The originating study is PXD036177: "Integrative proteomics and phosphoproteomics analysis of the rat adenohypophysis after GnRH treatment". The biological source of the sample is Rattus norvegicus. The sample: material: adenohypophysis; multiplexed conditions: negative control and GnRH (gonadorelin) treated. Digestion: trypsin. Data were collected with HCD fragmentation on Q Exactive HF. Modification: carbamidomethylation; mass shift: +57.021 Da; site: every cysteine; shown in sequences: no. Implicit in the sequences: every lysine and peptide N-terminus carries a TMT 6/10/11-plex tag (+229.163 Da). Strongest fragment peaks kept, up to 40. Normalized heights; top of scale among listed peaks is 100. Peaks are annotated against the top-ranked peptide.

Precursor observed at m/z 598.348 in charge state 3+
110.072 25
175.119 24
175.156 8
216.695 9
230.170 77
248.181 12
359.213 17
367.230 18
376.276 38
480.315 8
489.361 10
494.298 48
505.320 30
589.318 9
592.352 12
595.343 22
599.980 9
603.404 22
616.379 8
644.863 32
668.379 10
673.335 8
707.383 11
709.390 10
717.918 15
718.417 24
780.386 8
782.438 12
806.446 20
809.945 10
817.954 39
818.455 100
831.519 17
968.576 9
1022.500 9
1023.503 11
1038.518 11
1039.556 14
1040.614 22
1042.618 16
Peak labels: 376.276 y1, 505.320 y2, 707.383 y4, 806.446 y5, 668.379 y8++, 717.918 y9++, 359.213 b1, 494.298 b5++, 644.863 b8++, 709.390 b9++, 592.352 precursor-H2O+++, 230.170 intact tag, 718.417 y9++ isotope
Candidates:
1. EVGKDVSDEK (confidence 98%)
Formula: C69[13C]12H136N15[15N]3O26; Matched intensity: 43%; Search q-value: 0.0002; Measured neutral mass: 1792.022 Da